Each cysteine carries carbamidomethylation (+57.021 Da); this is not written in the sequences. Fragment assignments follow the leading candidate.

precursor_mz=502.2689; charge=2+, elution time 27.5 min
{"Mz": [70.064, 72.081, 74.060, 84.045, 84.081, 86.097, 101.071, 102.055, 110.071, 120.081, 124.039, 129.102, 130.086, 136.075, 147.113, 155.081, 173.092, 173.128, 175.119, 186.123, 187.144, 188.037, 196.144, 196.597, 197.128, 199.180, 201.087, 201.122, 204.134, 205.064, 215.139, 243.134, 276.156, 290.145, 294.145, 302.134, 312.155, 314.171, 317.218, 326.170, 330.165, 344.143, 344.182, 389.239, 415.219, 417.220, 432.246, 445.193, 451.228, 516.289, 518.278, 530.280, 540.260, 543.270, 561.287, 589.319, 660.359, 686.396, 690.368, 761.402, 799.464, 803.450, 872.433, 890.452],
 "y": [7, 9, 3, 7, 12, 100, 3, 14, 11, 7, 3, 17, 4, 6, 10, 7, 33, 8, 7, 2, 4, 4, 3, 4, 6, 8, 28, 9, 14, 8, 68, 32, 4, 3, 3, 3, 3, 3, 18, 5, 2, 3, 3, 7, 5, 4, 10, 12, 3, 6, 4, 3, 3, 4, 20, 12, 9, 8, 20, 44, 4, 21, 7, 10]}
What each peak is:
immonium L/I	86.097
a2	173.092
b2	201.087
y7	803.450
y6	690.368
y1-H2O	129.102
immonium E	102.055
immonium K-NH3	84.081
y5	589.319
y1	147.113
y3	389.239
immonium E-H2O	84.045
int. ELT-H2O	326.170
b4	415.219
y1-NH3	130.086
y2	276.156
y4	518.278
int. TAE	302.134
immonium T	74.060
int. ELT	344.182
b3	314.171
Plausible peptides: {"AELTAELEK": "99%"}
Modifications: none; Calculated monoisotopic mass: 1002.5233 Da; Precursor mass error: -0.1 ppm; Explained intensity: 44%; Cleavages seen: 7 of 8; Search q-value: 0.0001; Protein: YAG7-like dimerisation domain-containing protein (SMACR_08269, A0A8S8ZRD1)

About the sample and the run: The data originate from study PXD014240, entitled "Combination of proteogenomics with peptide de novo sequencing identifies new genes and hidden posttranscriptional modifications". Origin (species): Sordaria macrospora. Sample conditions: strain: R19027 (wild type); genotype: wild type; genome: PRJNA391581; material: mycelium; time: 7 days; medium: BMM liquid medium; method: trypsin digestion, pH 8. Digestion was done with trypsin.